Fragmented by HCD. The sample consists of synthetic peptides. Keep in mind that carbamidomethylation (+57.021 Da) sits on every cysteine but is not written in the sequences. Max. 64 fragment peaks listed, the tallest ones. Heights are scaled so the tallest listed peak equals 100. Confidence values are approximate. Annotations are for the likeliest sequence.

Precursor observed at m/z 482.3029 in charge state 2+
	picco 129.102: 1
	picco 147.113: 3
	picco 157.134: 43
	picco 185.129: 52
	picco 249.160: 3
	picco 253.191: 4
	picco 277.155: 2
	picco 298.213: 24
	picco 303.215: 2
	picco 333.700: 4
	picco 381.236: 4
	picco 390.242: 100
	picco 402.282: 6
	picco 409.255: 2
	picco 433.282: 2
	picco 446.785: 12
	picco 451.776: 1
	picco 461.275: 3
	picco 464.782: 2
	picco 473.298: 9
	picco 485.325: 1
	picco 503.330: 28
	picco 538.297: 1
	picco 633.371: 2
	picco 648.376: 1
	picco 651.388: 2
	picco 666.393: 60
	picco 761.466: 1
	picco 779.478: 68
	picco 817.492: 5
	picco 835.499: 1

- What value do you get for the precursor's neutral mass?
  962.591 Da, where the mass equals 2 times (m/z − 1.00728).

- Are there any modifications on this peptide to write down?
  No modifications to list.

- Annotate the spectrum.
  {"y1 +K": 147.113, "y2 +R": 303.215, "y3 +V": 402.282, "y4 +T": 503.330, "y5 +Y": 666.393, "y5 2+": 333.700, "y6 +L": 779.478, "y6 2+": 390.242, "y7 2+ +I": 446.785, "b2 +AI": 185.129, "b3 +L": 298.213, "b4 +Y": 461.275, "b7 +TVR": 817.492, "b7 2+": 409.255, "y1-H2O": 129.102, "y4-H2O": 485.325, "y6-H2O": 761.466, "y6-H2O 2+": 381.236, "a2": 157.134, "a4": 433.282, "precursor-H2O 2+": 473.298, "int. LY-CO": 249.160, "int. LY": 277.155}

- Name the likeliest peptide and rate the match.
  AILYTVRK
Posterior probability: 99%

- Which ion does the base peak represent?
  m/z 390.242 is y6 2+: the last 6 residues (LYTVRK), charge 2+.

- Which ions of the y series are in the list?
  y1, y2, y3, y4, y5, y6 and y7.